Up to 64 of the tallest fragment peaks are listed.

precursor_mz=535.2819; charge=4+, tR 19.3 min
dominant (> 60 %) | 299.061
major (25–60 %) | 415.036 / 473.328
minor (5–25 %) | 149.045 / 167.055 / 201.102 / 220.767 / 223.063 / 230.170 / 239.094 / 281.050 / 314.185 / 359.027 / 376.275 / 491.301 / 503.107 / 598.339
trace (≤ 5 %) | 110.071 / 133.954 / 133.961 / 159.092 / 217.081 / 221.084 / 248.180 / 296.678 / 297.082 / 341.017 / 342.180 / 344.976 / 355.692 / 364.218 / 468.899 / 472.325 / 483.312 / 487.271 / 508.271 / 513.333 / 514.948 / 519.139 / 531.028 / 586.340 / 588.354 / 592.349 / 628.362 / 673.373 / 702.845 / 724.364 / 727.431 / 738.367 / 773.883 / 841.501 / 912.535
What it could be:
1. [TMT6plex]-EQVSWVHHGDAATDK[TMT6plex] (confidence 90%)
Mods: a TMT 6/10/11-plex tag on the N-terminus and a TMT 6/10/11-plex tag on K15
Monoisotopic mass: 2137.0958 Da
Precursor error: +1.3 ppm
Share of listed intensity explained: 15%
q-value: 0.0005
Stretches of unproven order: E1-Q2, W5-D10
Peak annotations: 110.071 [immonium H], 159.092 [immonium W], 230.170 [whole tag], 296.678 [y3^2], 376.275 [y1], 468.899 [b10^3], 487.271 [b2], 491.301 [y2], 531.028 [prec-17^4], 586.340 [b3], 592.349 [y3], 673.373 [b4], 702.845 [b10^2], 724.364 [y11-18^2], 738.367 [b11^2], 773.883 [b12^2]

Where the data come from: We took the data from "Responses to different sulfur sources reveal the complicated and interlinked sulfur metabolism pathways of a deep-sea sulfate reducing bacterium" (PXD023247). Organism: Oceanidesulfovibrio marinus. The sample: run type: fraction series; strain: CS1; material: cells. Protein cleavage by trypsin. Which instrument and fragmentation? Q Exactive Plus and HCD.